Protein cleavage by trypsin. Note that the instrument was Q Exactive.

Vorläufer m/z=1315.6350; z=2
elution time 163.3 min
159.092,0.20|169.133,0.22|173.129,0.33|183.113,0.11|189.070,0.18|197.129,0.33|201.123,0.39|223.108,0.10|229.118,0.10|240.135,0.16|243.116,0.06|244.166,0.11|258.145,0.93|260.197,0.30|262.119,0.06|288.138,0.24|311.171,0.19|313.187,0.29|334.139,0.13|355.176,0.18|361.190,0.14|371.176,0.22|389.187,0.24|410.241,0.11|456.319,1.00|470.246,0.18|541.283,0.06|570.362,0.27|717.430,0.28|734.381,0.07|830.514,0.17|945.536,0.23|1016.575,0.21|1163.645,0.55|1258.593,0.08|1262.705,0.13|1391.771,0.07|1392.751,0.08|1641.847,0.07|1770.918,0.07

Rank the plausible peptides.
{"TVGMVAGDEESYEVFADIFNPVIK": "near certain"}

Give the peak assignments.
169.133 int PV-CO
173.129 a2
183.113 b2-H2O
189.070 int GM
197.129 int PV
201.123 b2
229.118 int EV
240.135 b3-H2O
258.145 b3
260.197 y2
262.119 int FN
288.138 int VGM
311.171 int NPV
334.139 int FAD
361.190 a4
371.176 b4-H2O
389.187 b4
456.319 y4
470.246 b5-H2O
541.283 b6-H2O
570.362 y5
717.430 y6
830.514 y7
945.536 y8
1016.575 y9
1163.645 y10
1262.705 y11
1391.771 y12
1641.847 y14